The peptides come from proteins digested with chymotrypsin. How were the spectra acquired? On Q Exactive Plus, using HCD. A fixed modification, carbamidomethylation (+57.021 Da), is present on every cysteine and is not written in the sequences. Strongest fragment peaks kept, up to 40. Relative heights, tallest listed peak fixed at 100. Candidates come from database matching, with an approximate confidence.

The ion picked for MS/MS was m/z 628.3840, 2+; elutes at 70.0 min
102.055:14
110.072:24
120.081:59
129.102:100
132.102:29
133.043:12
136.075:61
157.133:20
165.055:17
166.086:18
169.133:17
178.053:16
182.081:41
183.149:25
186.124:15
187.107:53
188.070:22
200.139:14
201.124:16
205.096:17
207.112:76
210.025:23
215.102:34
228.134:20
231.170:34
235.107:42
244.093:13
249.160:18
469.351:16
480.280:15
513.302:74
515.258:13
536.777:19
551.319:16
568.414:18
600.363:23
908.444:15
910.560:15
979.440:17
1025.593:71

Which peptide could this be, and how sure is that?
KKLVVENVDVL
Confidence: 0.99

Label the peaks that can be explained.
b9²⁺ = 513.302 | b9 = 1025.593 | y2 = 231.170 | y1 = 132.102 | b5 = 568.414 | b4 = 469.351 | b8 = 910.560 | immonium E = 102.055

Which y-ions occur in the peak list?
y1 and y2.

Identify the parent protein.
Nck-associated protein 1 (NCKAP1, Q9Y2A7), residues 867 to 877.

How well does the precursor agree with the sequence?
With a calculated m/z of 628.3846, the error comes to -1.0 ppm.